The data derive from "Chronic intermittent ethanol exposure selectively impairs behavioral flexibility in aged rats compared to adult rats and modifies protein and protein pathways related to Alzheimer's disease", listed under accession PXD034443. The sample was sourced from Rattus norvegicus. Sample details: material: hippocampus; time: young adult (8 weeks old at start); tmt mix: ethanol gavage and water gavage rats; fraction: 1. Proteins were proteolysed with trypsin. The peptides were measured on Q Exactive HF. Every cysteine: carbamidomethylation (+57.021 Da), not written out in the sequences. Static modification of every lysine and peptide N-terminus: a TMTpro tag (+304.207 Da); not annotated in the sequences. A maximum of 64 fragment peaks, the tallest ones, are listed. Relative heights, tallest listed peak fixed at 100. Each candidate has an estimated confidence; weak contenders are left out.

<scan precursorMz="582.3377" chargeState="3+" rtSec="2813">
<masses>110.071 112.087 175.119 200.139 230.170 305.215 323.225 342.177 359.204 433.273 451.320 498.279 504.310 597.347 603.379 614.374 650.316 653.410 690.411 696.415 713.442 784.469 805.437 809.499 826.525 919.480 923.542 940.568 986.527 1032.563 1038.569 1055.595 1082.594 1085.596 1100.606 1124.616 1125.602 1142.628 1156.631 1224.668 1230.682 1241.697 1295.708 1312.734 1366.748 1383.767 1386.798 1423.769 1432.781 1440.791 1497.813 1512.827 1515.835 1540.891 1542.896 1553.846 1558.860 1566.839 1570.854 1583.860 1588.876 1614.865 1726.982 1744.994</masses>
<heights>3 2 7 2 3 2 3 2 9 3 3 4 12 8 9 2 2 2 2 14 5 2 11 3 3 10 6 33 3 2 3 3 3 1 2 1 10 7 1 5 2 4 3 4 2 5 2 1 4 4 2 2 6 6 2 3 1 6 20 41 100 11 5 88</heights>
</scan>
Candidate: GAAVSN(deam)NIVVRPSR
Posterior probability: 0.99
Theoretical neutral mass: 1743.9916 Da; Precursor mass error: -0.2 ppm; Share of listed intensity explained: 53%; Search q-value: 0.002; Observed mass: 1743.991 Da
Labelled peaks: y1 175.12; y3 359.20; y5 614.37; y6 713.44; y7 826.53; y8 940.57; y9 1055.60; y10 1142.63; y11 1241.70; y12 1312.73; y13 1383.77; b2 433.27; b3 504.31; b4 603.38; b5 690.41; b6 805.44; b7 919.48; b8 1032.56; b11 1386.80; y3-NH3 342.18; y4-NH3 498.28; y5-NH3 597.35; y6-NH3 696.42; y7-NH3 809.50; y8-NH3 923.54; y9-NH3 1038.57; y10-H2O 1124.62; y10-NH3 1125.60; y11-NH3 1224.67; y12-NH3 1295.71; y13-NH3 1366.75; precursor 1744.99; immonium R-NH3 112.09; intact tag 305.22